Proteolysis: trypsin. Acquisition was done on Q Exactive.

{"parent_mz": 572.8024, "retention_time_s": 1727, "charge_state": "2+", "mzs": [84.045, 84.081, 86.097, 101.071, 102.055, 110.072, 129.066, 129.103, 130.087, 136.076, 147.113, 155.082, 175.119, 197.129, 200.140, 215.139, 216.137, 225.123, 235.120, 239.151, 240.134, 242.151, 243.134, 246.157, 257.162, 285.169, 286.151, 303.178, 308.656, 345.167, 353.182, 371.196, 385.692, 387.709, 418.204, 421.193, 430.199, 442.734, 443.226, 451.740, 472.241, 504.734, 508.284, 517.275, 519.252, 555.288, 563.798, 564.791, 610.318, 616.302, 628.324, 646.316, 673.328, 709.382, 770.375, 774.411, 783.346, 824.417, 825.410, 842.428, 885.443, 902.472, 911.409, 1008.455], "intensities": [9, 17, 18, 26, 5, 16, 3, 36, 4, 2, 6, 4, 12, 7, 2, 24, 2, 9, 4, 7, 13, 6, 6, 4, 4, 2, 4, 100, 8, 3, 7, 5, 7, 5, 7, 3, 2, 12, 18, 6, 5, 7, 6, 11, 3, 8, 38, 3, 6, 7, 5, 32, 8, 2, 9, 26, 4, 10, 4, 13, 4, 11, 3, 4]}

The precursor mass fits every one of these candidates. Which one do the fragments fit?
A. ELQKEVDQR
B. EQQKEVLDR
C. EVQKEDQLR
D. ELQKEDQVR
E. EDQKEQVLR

Select A (ELQKEVDQR). The number of matched b and y ions is 14 for A, 2 for B, 2 for C, 11 for D and 2 for E.

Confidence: 99%
Marked peaks: y2 (303.178), prec-H2O^2 (563.798), y5 (646.316), imm(Q) (101.071), y6 (774.411), a2 (215.139), y7-NH3^2 (443.226), imm(L/I) (86.097), imm(K-NH3) (84.081), b7 (842.428), y1 (175.119), y7-H2O^2 (442.734), y4 (517.275), y7 (902.472), b7-H2O (824.417), imm(E-H2O) (84.045), b2-H2O (225.123), b3-H2O (353.182), y3 (418.204), b2 (243.134), b5-H2O (610.318), y8^2 (508.284), y7^2 (451.740), LQ internal (242.151), KEVD internal (472.241), a1 (102.055), b5 (628.324), b3 (371.196), y6^2 (387.709), y2-NH3 (286.151), b7-NH3 (825.410), QK internal (257.162), y7-NH3 (885.443), y2-H2O (285.169), b6-H2O (709.382)
Apparently also in the isolation window: GPHHLDNSSPGPGSEAR (3+, m/z 572.27): b2 (155.082), y2 (246.157), y5 (519.252), y6 (616.302), y7 (673.328), y8 (770.375)